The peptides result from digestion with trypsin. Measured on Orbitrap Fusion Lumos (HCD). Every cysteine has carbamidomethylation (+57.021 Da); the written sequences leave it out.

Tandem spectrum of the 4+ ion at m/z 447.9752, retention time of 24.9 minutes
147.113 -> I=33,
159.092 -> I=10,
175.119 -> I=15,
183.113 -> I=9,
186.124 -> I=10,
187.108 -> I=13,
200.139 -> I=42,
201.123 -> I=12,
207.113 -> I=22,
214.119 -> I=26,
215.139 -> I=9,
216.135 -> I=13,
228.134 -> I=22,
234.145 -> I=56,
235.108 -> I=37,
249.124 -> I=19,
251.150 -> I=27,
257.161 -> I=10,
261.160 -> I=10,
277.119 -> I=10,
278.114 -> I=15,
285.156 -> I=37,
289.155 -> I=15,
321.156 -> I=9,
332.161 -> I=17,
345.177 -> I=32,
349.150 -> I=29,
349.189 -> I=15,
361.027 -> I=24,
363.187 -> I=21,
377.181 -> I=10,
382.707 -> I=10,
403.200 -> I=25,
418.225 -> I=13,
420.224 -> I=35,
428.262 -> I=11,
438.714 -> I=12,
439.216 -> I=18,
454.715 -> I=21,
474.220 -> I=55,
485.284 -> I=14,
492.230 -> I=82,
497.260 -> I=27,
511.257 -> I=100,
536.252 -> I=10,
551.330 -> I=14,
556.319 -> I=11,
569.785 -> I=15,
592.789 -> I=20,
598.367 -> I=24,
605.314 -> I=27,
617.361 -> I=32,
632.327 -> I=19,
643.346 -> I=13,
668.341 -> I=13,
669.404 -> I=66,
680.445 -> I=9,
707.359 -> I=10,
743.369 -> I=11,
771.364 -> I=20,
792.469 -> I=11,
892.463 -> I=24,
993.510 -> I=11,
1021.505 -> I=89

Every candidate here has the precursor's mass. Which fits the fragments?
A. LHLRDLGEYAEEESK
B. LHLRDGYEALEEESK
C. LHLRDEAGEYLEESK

C, sequence LHLRDEAGEYLEESK. Ion types: b and y; matched: 5 for A, 6 for B and 12 for C.

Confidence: 99%
Interpreted peaks: 147.113 y1, 234.145 y2, 363.187 y3, 492.230 y4, 605.314 y5, 251.150 b2, 382.707 b6^2, 418.225 b7^2, 892.463 b8, 1021.505 b9, 511.257 b9^2, 592.789 b10^2, 216.135 y2-H2O, 345.177 y3-H2O, 474.220 y4-H2O, 993.510 a9